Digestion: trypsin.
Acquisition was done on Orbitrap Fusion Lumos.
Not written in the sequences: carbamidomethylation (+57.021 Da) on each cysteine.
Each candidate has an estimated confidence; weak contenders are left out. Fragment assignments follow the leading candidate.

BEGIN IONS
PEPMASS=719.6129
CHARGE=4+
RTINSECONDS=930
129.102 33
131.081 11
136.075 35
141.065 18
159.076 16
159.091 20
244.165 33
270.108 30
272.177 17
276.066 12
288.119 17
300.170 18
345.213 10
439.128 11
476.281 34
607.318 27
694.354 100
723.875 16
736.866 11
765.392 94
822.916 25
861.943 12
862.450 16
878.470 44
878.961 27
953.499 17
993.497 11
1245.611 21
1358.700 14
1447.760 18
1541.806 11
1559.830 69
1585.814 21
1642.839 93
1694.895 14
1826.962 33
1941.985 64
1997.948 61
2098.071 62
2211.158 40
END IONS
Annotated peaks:
694.35 → y6
765.39 → y7
1559.83 → b13
1997.95 → b16
878.47 → y8
136.08 → imm Y
476.28 → y4
607.32 → y5
141.07 → int. AS-H2O
159.08 → int. AS
862.45 → b14^2+ 13C
723.88 → b12^2+
276.07 → int. CD
861.94 → b14^2+
131.08 → int. AS-CO
439.13 → int. YCD
1541.81 → b13-H2O
993.50 → y9
Top candidate: IKEETLNDKVEFLYCDLASMTSIR (high)
Calculated monoisotopic mass: 2874.4143 Da | Explained intensity: 48% | Precursor neutral mass: 2874.422 Da